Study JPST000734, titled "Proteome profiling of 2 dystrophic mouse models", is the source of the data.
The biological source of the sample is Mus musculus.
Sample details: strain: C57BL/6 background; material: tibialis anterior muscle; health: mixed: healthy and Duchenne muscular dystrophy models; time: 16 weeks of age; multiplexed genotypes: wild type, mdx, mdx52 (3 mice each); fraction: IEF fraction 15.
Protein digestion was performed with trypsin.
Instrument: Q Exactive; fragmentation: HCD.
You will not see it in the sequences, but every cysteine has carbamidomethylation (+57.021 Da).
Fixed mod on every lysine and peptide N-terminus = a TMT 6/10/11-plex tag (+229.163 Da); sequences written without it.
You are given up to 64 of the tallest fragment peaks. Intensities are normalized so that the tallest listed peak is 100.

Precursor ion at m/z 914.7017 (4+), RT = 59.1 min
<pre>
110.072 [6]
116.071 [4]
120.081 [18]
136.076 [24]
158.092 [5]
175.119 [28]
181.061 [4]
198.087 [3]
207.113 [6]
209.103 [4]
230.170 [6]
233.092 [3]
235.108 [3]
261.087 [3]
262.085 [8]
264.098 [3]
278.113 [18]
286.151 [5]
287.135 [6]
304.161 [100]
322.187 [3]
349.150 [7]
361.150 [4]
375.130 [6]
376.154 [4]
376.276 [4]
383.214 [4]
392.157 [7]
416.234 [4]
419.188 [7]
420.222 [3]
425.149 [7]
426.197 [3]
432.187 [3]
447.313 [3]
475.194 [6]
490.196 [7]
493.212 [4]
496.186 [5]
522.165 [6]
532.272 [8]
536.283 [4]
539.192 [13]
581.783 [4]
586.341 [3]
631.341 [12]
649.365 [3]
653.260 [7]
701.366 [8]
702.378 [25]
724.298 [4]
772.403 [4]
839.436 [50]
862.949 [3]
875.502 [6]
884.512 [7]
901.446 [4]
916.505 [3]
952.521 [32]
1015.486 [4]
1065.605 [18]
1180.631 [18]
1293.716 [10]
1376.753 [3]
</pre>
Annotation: {"110.072": "immonium H", "120.081": "immonium F", "158.092": "y1-NH3", "175.119": "y1", "230.170": "cleaved tag", "383.214": "y3", "586.341": "b3", "701.366": "b4", "772.403": "b5", "901.446": "b6", "1015.486": "b7"}
Peptide: DLQDAENFFQFQGDADDLKAW[+3.9949]LQDAHR (30%) or other (70%)
Measured neutral mass: 3654.778 Da